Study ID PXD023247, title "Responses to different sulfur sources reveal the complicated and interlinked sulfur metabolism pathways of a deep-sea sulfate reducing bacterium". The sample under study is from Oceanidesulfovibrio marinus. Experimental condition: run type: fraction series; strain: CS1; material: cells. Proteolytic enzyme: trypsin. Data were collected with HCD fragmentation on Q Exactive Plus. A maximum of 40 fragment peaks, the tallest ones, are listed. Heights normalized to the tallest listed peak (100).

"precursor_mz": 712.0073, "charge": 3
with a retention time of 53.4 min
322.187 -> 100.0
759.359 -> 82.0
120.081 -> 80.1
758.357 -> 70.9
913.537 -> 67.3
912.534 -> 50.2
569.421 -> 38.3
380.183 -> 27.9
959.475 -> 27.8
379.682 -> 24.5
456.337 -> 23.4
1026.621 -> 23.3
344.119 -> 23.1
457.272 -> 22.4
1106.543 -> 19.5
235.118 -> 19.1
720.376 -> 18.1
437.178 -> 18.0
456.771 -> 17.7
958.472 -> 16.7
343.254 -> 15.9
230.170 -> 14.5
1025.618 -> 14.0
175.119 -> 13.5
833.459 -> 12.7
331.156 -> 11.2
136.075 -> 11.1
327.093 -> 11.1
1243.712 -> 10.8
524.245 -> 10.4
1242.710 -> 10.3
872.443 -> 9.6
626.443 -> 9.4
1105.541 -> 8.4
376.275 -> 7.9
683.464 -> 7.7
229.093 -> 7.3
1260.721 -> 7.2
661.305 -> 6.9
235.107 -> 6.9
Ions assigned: imm. F = 120.081; imm. Y = 136.075; y1 = 175.119; intact tag = 230.170; b1 = 343.254; b4 = 720.376; b5 = 833.459
Suggested sequence: [+229.1629]-LDFDIPFYEEGDAM[+15.9949]AR
Certainty: very likely
Lower-ranked matches: n/a
Formula: C93[13C]4H141N20[15N]O31S
Calculated monoisotopic mass: 2132.9928 Da
Error: +3.4 ppm
Share of listed intensity explained: 17%
Bond coverage: 4 of 15
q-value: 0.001
Observed mass: 2133.000 Da
Residues whose order the peaks leave open: D2-D4, P6-A15